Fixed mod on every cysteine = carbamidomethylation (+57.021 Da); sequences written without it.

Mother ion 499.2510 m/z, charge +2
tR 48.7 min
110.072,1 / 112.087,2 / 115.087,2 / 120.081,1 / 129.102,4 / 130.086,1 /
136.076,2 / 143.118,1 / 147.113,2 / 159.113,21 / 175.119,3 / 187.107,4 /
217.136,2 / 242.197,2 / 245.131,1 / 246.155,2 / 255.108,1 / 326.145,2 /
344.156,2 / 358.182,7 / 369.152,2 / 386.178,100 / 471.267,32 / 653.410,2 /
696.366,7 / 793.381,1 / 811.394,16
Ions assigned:
112.087: immonium R-NH3
136.076: immonium Y
159.113: a2
175.119: y1
187.107: b2
696.366: y6
793.381: y7-H2O
811.394: y7
Sequence: SVDGSYTIR
Confidence: 90%
Modifications: none
Calculated mass: 996.4876 Da
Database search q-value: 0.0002
Protein: Vascular cell adhesion protein 1 (Vcam1, P29533)
Location: 648-656
Taxon: Mus musculus
Measured neutral mass: 996.487 Da
Residues the ladder does not order: S1-V2, G4-I8

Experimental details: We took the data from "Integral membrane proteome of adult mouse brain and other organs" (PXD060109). The sample was taken from Mus musculus. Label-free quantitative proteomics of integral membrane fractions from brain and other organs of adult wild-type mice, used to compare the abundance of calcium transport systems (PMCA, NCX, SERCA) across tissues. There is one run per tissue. Experimental condition: genotype: wild type; material: forebrain; extract: integral membrane fraction (carbonate-extracted); time: adult. Digestion enzyme: trypsin.